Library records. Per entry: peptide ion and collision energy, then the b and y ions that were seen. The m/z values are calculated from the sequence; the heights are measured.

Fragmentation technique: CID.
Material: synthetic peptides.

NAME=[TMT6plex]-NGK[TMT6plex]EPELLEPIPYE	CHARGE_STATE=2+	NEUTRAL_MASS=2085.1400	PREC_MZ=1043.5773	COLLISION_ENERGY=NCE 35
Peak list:
(408.177;12.0) y(3)
(613.861;10.0) b(7) 2+
(618.313;5.0) y(5)
(670.403;13.0) b(8) 2+
(734.924;52.0) b(9) 2+
(747.356;1.0) y(6)
(758.492;2.0) b(3)
(783.451;45.0) b(10) 2+
(839.993;100.0) b(11) 2+
(887.535;9.0) b(4)
(888.519;5.0) b(12) 2+
(970.051;13.0) b(13) 2+
(1113.630;4.0) b(6)
(1199.619;3.0) y(10)
(1226.714;4.0) b(7)
(1339.799;10.0) b(8)
(1468.841;27.0) b(9)
(1678.978;15.0) b(11)

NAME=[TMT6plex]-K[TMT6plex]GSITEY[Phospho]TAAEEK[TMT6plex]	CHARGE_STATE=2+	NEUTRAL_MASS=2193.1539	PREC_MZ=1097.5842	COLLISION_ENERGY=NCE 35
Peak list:
(376.276;50.0) y(1)
(505.318;77.0) y(2)
(537.832;3.0) b(6) 2+
(560.760;3.0) y(7) 2+
(587.428;100.0) b(1)
(634.361;47.0) y(3)
(644.450;34.0) b(2)
(659.346;2.0) b(7) 2+
(705.398;49.0) y(4)
(709.870;3.0) b(8) 2+
(731.482;36.0) b(3)
(732.347;8.0) y(10) 2+
(745.389;5.0) b(9) 2+
(775.863;2.0) y(11) 2+
(776.435;35.0) y(5)
(780.907;7.0) b(10) 2+
(844.566;74.0) b(4)
(845.429;30.0) b(11) 2+
(877.483;38.0) y(6)
(909.950;10.0) b(12) 2+
(945.613;28.0) b(5)
(1074.656;55.0) b(6)
(1120.512;48.0) y(7)
(1249.555;7.0) y(8)
(1317.686;19.0) b(7)
(1350.603;89.0) y(9)
(1418.733;12.0) b(8)
(1463.687;23.0) y(10)
(1489.770;25.0) b(9)
(1550.719;20.0) y(11)
(1560.807;38.0) b(10)
(1607.740;70.0) y(12)
(1689.850;54.0) b(11)
(1818.893;47.0) b(12)

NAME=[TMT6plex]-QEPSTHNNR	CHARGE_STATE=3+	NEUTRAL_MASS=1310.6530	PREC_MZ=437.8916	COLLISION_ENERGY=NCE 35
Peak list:
(175.119;9.0) y(1)
(270.635;20.0) y(4) 2+
(289.162;6.0) y(2)
(321.159;14.0) y(5) 2+
(358.229;9.0) b(1)
(364.675;4.0) y(6) 2+
(403.205;32.0) y(3)
(413.202;100.0) y(7) 2+
(455.235;6.0) b(6) 2+
(477.723;7.0) y(8) 2+
(487.271;99.0) b(2)
(512.256;9.0) b(7) 2+
(540.264;33.0) y(4)
(569.278;14.0) b(8) 2+
(584.324;3.0) b(3)
(641.311;11.0) y(5)
(671.356;7.0) b(4)
(728.343;7.0) y(6)
(772.404;12.0) b(5)

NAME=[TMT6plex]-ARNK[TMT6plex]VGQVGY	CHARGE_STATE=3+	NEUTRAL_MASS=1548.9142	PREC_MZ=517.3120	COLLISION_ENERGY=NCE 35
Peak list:
(182.081;23.3) y(1)
(229.158;4.7) b(2) 2+
(239.103;32.5) y(2)
(286.179;7.0) b(3) 2+
(301.207;7.0) b(1)
(338.171;11.6) y(3)
(457.308;100.0) b(2)
(464.808;14.0) b(4) 2+
(466.230;4.7) y(4)
(542.853;23.3) b(6) 2+
(571.351;2.3) b(3)
(606.883;79.1) b(7) 2+
(622.320;2.3) y(6)
(625.364;10.5) y(9) 2+
(656.417;30.2) b(8) 2+
(684.927;84.9) b(9) 2+
(979.577;1.2) y(7)
(1093.620;1.2) y(8)

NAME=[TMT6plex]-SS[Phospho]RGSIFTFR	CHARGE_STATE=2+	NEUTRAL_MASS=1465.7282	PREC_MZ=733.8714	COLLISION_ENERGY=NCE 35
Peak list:
(317.202;14.0) b(1)
(322.187;21.0) y(2)
(342.197;2.0) y(5) 2+
(385.713;4.0) y(6) 2+
(392.681;3.0) b(5) 2+
(414.224;3.0) y(7) 2+
(423.235;24.0) y(3)
(484.201;9.0) b(2)
(492.275;11.0) y(8) 2+
(522.758;6.0) b(7) 2+
(570.303;54.0) y(4)
(573.281;6.0) b(8) 2+
(575.774;7.0) y(9) 2+
(640.302;53.0) b(3)
(646.816;17.0) b(9) 2+
(697.323;45.0) b(4)
(770.420;17.0) y(6)
(784.355;7.0) b(5)
(827.441;100.0) y(7)
(897.439;54.0) b(6)
(983.542;39.0) y(8)
(1044.508;18.0) b(7)
(1145.555;2.0) b(8)
(1150.541;11.0) y(9)
(1292.624;35.0) b(9)

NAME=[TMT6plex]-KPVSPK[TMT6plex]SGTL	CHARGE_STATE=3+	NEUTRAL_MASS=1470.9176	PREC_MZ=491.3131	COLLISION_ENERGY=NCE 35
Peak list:
(228.163;7.3) b(2) 2+
(233.150;7.3) y(2)
(277.697;1.8) b(3) 2+
(321.213;30.9) b(4) 2+
(358.265;7.3) b(1)
(367.734;3.6) y(5) 2+
(369.739;5.5) b(5) 2+
(377.203;10.9) y(4)
(416.260;70.9) y(6) 2+
(455.318;25.5) b(2)
(459.777;85.5) y(7) 2+
(509.311;10.9) y(8) 2+
(548.368;100.0) b(6) 2+
(554.386;36.4) b(3)
(557.837;7.3) y(9) 2+
(591.884;18.2) b(7) 2+
(620.395;41.8) b(8) 2+
(641.418;34.5) b(4)
(670.919;30.9) b(9) 2+
(734.461;3.6) y(5)
(831.514;25.5) y(6)
(918.546;3.6) y(7)